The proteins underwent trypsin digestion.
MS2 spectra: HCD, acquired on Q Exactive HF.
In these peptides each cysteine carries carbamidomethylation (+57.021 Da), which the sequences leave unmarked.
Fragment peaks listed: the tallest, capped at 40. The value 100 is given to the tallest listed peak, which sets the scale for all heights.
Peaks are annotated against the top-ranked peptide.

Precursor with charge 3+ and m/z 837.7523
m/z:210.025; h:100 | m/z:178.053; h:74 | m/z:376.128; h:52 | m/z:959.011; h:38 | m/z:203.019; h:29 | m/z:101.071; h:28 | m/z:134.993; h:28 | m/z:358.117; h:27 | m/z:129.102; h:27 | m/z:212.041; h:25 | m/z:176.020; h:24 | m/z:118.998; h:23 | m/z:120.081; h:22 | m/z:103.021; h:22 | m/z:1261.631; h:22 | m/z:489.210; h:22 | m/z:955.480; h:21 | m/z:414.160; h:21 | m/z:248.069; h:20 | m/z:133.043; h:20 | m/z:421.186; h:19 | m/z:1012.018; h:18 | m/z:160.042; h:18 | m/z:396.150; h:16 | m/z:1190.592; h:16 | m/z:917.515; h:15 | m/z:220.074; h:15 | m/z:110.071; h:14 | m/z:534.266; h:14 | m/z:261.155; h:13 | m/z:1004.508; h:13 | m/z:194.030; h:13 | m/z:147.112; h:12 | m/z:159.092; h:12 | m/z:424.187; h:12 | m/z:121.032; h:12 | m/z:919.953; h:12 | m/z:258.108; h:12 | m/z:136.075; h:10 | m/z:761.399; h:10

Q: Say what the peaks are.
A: y(1) +K = 147.112, y(2) +N = 261.155, y(3) +C = 421.186, y(4) +L = 534.266, y(6) +NI = 761.399, y(8) +DK = 1004.508, y(9) +W = 1190.592, y(10) +A = 1261.631, y(15)^2+ = 919.953, y(16)^2+ +A = 955.480, y(17)^2+ +L = 1012.018, b(2) +CS = 248.069, b(3) +Q = 376.128, b(4) +L = 489.210, y(1)-H2O = 129.102, b(3)-H2O = 358.117, a(1) = 133.043, a(2) = 220.074, immonium Q = 101.071, immonium F = 120.081, immonium W = 159.092

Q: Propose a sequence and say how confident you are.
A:
  CSQLLATETFVAWDKNILCNK (confidence 0.99)

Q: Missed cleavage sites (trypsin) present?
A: It contains 1, located after K15.